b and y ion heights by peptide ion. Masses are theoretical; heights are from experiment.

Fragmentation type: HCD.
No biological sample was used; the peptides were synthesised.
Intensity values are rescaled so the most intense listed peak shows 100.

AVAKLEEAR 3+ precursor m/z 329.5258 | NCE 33
171.113	8 <b2>
175.119	15 <y1>
246.156	40 <y2>
373.214	13 <y6(2+)>
375.199	19 <y3>
408.732	15 <y7(2+)>
504.241	40 <y4>
617.325	100 <y5>
745.420	7 <y6>
816.457	4 <y7>

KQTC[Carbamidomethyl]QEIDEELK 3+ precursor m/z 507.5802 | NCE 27
147.113	9 <y1>
257.161	7 <b2>
259.623	3 <b4(2+)>
260.197	12 <y2>
317.158	3 <y5(2+)>
323.652	6 <b5(2+)>
358.208	11 <b3>
373.700	8 <y6(2+)>
388.174	15 <b6(2+)>
389.239	5 <y3>
502.251	2 <y8(2+)>
518.239	10 <b4>
518.282	10 <y4>
582.266	2 <y9(2+)>
633.309	100 <y5>
646.298	18 <b5>
746.393	57 <y6>
775.340	42 <b6>
875.436	21 <y7>
888.424	2 <b7>
1003.494	2 <y8>

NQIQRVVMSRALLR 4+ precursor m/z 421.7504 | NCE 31
175.119	11 <y1>
243.109	7 <b2>
288.203	2 <y2>
358.232	5 <y6(2+)>
400.917	17 <y10(3+)>
423.753	37 <y7(2+)>
443.603	100 <y11(3+)>
472.324	4 <y4>
473.287	24 <y8(2+)>
481.298	88 <y12(3+)>
522.821	9 <y9(2+)>
523.984	27 <y13(3+)>